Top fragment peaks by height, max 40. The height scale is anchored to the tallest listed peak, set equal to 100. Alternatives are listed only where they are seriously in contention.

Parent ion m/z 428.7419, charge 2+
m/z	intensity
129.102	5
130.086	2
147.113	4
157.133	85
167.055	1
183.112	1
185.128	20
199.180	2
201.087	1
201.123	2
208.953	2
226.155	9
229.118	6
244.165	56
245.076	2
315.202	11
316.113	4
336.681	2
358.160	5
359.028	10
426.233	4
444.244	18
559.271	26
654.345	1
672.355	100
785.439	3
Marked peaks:
129.102 → y1-H2O
130.086 → y1-NH3
147.113 → y1
157.133 → a2
185.128 → b2
201.087 → internal-EA
201.123 → internal-LD-CO
226.155 → y2-H2O
229.118 → internal-LD
244.165 → y2
245.076 → internal-DE
315.202 → y3
316.113 → internal-DEA
336.681 → y6++
358.160 → internal-LDE
426.233 → y4-H2O
444.244 → y4
559.271 → y5
654.345 → y6-H2O
672.355 → y6
785.439 → y7
Candidate: AILDEAPK
Certainty: very high
Modified residues: none
Chemical formula: C38H65N9O13
Monoisotopic mass: 855.4702 Da
Share of listed intensity explained: 96%
Source protein: Splicing factor YJU2 (YJU2, Q9BW85)
Position in protein: 232-239
Precursor neutral mass: 855.469 Da
Residues whose order the peaks leave open: none

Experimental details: The biological source of the sample is Homo sapiens. Fragmentation by HCD.